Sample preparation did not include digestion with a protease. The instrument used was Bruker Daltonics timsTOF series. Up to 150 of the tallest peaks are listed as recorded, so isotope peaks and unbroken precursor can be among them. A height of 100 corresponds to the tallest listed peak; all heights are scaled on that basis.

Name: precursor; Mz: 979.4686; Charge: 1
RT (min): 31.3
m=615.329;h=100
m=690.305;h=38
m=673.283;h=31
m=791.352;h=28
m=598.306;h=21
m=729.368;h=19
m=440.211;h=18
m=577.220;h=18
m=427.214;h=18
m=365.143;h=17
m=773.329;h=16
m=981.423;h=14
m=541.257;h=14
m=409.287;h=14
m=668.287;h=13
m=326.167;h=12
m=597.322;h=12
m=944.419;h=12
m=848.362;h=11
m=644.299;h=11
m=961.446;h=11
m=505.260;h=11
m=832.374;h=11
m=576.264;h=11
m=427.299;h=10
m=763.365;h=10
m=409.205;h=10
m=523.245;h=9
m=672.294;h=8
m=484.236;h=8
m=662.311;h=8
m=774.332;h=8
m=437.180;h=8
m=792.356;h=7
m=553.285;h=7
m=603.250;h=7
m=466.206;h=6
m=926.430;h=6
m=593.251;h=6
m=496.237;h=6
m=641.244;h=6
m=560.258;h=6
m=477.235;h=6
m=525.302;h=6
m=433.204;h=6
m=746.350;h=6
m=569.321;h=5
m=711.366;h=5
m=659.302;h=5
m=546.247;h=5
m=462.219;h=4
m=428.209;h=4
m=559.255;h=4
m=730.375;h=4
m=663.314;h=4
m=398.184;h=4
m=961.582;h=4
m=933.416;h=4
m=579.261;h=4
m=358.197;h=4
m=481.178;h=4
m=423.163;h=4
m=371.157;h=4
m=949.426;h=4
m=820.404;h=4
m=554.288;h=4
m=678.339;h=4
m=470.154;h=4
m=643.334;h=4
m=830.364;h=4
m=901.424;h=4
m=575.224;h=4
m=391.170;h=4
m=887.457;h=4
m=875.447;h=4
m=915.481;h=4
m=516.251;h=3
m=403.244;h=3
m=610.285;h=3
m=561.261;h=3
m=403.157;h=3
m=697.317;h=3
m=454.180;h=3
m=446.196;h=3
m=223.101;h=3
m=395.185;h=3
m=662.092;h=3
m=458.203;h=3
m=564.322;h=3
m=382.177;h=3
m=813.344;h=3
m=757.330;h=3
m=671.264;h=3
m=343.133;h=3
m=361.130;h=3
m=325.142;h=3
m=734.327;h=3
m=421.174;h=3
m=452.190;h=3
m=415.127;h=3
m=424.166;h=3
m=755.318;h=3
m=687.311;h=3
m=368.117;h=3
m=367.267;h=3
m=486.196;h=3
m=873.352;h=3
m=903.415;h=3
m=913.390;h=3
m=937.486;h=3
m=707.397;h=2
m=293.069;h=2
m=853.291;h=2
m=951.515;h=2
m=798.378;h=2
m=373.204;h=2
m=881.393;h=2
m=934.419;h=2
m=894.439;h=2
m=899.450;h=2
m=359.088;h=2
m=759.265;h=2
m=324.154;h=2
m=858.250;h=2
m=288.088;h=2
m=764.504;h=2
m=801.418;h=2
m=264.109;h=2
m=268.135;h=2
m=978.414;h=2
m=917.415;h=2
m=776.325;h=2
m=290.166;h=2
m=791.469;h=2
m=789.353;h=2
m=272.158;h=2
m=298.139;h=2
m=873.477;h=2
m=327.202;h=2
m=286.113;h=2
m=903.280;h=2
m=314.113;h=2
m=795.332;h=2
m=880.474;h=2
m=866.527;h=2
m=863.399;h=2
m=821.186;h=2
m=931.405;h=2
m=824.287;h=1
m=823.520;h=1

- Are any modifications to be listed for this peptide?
  Modifications to report: none.

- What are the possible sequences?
  SYNPDLTGL
Match confidence: firm, 99%

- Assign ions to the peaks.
  223.101  a(2)
272.158  y(3)-18
290.166  y(3)
326.167  int(PDL)
365.143  b(3)
403.244  y(4)
427.214  int(PDLT)
440.211  int(NPDL)
484.236  int(PDLTG)
577.220  b(5)
597.322  y(6)-18
615.329  y(6)
662.311  a(6)
663.314  a(6) iso1
672.294  b(6)-18
673.283  b(6)-17
690.305  b(6)
711.366  y(7)-18
729.368  y(7)
730.375  y(7) iso1
763.365  a(7)
773.329  b(7)-18
774.332  b(7)-18 iso1
791.352  b(7)
792.356  b(7) iso1
830.364  b(8)-18
848.362  b(8)
961.446  prec-18

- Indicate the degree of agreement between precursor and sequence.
  A theoretical m/z of 979.4731 puts the error at -4.6 ppm.

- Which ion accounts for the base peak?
  Assignment for m/z 615.329: y(6), i.e. the last 6 residues (PDLTGL), charge 1+.

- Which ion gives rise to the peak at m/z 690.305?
  m/z 690.305 is due to b(6), that is, the first 6 residues (SYNPDL), charge 1+.

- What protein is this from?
  E3 ubiquitin-protein ligase CBL-B (CBLB, Q13191), residues 336 to 344.